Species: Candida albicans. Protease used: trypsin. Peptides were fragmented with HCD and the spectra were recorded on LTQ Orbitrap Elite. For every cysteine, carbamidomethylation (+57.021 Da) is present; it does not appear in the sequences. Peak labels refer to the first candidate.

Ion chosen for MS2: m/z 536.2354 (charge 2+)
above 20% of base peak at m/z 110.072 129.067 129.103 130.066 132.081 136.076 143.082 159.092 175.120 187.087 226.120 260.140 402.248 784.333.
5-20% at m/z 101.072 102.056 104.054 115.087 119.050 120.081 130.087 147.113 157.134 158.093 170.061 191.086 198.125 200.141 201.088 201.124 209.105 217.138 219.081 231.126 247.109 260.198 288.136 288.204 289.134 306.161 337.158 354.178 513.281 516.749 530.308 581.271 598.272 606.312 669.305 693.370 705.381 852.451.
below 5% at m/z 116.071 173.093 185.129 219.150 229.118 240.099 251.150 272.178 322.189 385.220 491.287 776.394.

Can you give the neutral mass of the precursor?
First m/z − 1.00728, then × 2: 1070.456 Da.

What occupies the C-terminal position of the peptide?
R = arginine.

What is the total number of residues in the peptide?
It has 8 residues.

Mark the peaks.
- 175.12: y1
- 306.16: y2
- 598.27: y4
- 669.31: y5
- 784.33: y6
- 288.14: b2
- 158.09: y1-NH3
- 289.13: y2-NH3
- 260.14: a2
- 102.06: immonium E
- 104.05: immonium M
- 136.08: immonium Y
- 159.09: immonium W

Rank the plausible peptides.
* TWDAYEMR (0.99)
Probable second peptide in the scan: SMFVDSGSLK [z=2] - y1 147.11, b2 219.08, y2 260.20, y5 491.29, y6 606.31, y7 705.38, y8 852.45